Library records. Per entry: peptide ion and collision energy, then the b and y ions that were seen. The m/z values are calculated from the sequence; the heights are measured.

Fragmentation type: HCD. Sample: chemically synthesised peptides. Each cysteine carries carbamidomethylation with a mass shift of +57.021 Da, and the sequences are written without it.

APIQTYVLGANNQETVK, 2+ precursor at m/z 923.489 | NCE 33
147.113	8	y(1)
169.097	39	b(2)
246.181	5	y(2)
282.181	18	b(3)
347.229	14	y(3)
410.240	28	b(4)
476.271	11	y(4)
511.287	16	b(5)
604.330	9	y(5)
674.351	15	b(6)
718.373	11	y(6)
773.419	14	b(7)
832.416	19	y(7)
886.503	6	b(8)
887.970	2	y(16) 2+
903.453	19	y(8)
960.474	100	y(9)
1014.562	3	b(10)
1073.559	78	y(10)
1172.627	48	y(11)
1335.690	29	y(12)
1436.738	27	y(13)
1564.797	6	y(14)
1677.881	3	y(15)

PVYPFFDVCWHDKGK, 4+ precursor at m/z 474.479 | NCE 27
147.113	2	y(1)
197.128	10	b(2)
204.134	7	y(2)
332.229	10	y(3)
360.192	30	b(3)
431.201	10	y(10) 3+
447.256	6	y(4)
457.245	53	b(4)
465.716	29	y(7) 2+
515.250	40	y(8) 2+
572.764	100	y(9) 2+
584.315	12	y(5)
604.313	55	b(5)
646.298	76	y(10) 2+
719.832	4	y(11) 2+
770.394	12	y(6)
866.408	2	b(7)
930.425	10	y(7)

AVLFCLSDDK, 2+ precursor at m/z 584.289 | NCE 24
147.113	3	y(1)
171.113	57	b(2)
262.140	7	y(2)
284.197	32	b(3)
369.160	2	y(6) 2+
377.167	5	y(3)
431.265	4	b(4)
442.695	9	y(7) 2+
464.199	12	y(4)
499.237	68	y(8) 2+
548.771	4	y(9) 2+
577.283	14	y(5)
591.296	2	b(5)
704.380	2	b(6)
737.313	52	y(6)
884.382	89	y(7)
906.439	1	b(8)
997.466	100	y(8)
1096.534	1	y(9)

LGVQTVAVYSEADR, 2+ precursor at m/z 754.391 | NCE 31
171.113	6	b(2)
175.119	17	y(1)
270.181	9	b(3)
290.146	1	y(2)
361.183	7	y(3)
398.240	6	b(4)
490.226	4	y(4)
499.287	5	b(5)
577.258	15	y(5)
598.356	2	b(6)
669.393	1	b(7)
740.321	43	y(6)
839.389	35	y(7)
910.427	100	y(8)
1009.495	44	y(9)
1110.543	55	y(10)
1238.601	16	y(11)
1394.691	3	y(13)

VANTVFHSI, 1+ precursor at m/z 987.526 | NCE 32
171.113	5	b(2)
356.193	100	y(3)
386.203	48	b(4)
503.261	58	y(4)
602.330	9	y(5)
632.340	15	b(6)
703.377	9	y(6)
769.399	56	b(7)
817.420	9	y(7)
856.431	33	b(8)

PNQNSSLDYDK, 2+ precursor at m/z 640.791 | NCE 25
147.113	40	y(1)
212.103	87	b(2)
262.140	36	y(2)
340.162	54	b(3)
425.203	84	y(3)
454.204	24	b(4)
535.243	12	y(9) 2+
540.230	44	y(4)
541.237	19	b(5)
592.265	48	y(10) 2+
628.269	4	b(6)
653.314	25	y(5)
740.346	42	y(6)
741.353	16	b(7)
827.378	66	y(7)
856.380	59	b(8)
941.421	88	y(8)
1019.443	8	b(9)
1069.480	100	y(9)
1134.470	42	b(10)
1183.523	81	y(10)

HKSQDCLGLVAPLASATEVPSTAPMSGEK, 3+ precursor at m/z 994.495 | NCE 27
420.209	3	y(4)
463.711	1	b(8) 2+
502.740	8	y(10) 2+
520.253	5	b(9) 2+
552.274	2	y(11) 2+
569.787	4	b(10) 2+
596.279	2	b(5)
605.306	9	b(11) 2+
648.302	24	y(6)
653.832	5	b(12) 2+
667.319	1	y(13) 2+
710.374	7	b(13) 2+
719.339	7	y(7)
745.893	10	b(14) 2+
756.309	1	b(6)
789.409	6	b(15) 2+
820.387	3	y(8)
824.927	6	b(16) 2+
869.393	3	b(7)
875.451	6	b(17) 2+
886.940	3	y(18) 2+
907.419	4	y(9)
922.459	2	y(19) 2+
939.973	17	b(18) 2+
989.507	12	b(19) 2+
1004.472	100	y(10)
1039.499	5	b(9)
1103.540	17	y(11)
1138.567	16	b(10)
1209.604	28	b(11)
1232.583	8	y(12)
1333.630	14	y(13)
1404.667	4	y(14)
1419.741	2	b(13)
1490.778	2	b(14)
1491.700	9	y(15)
1562.737	4	y(16)
1577.810	1	b(15)
1648.848	1	b(16)
1772.874	4	y(18)
1978.006	1	b(19)

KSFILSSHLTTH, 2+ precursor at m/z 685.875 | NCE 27
156.077	100	y(1)
216.134	13	b(2)
257.124	40	y(2)
358.172	28	y(3)
363.203	11	b(3)
448.235	3	y(8) 2+
450.751	5	b(8) 2+
471.256	13	y(4)
476.287	24	b(4)
504.777	5	y(9) 2+
507.293	5	b(9) 2+
557.816	6	b(10) 2+
578.311	24	y(10) 2+
589.371	21	b(5)
608.315	19	y(5)
621.828	28	y(11) 2+
676.403	8	b(6)
695.347	21	y(6)
763.435	5	b(7)
782.379	64	y(7)
895.463	66	y(8)
900.494	13	b(8)
1008.547	25	y(9)
1013.578	20	b(9)
1114.625	18	b(10)
1155.616	18	y(10)
1215.673	23	b(11)
1242.648	20	y(11)

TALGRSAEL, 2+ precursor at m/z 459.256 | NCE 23
132.102	13	y(1)
173.092	53	b(2)
261.145	18	y(2)
286.176	6	b(3)
316.672	1	y(6) 2+
329.188	4	b(7) 2+
332.182	10	y(3)
343.198	3	b(4)
373.214	23	y(7) 2+
393.709	12	b(8) 2+
408.732	5	y(8) 2+
419.214	4	y(4)
499.299	15	b(5)
575.315	10	y(5)
586.331	12	b(6)
632.336	47	y(6)
657.368	10	b(7)
745.420	100	y(7)
786.410	26	b(8)
816.457	8	y(8)

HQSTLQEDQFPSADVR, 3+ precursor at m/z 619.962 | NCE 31
175.119	5	y(1)
266.125	8	b(2)
274.187	16	y(2)
322.672	27	y(6) 2+
348.177	4	b(6) 2+
353.157	2	b(3)
389.214	2	y(3)
396.206	4	y(7) 2+
412.698	4	b(7) 2+
454.204	7	b(4)
460.251	6	y(4)
470.212	4	b(8) 2+
534.241	3	b(9) 2+
547.283	16	y(5)
567.289	19	b(5)
607.775	4	b(10) 2+
644.336	100	y(6)
695.347	20	b(6)
791.405	17	y(7)
824.390	9	b(7)
919.463	3	y(8)
939.417	10	b(8)
1034.490	3	y(9)
1067.475	21	b(9)
1214.544	4	b(10)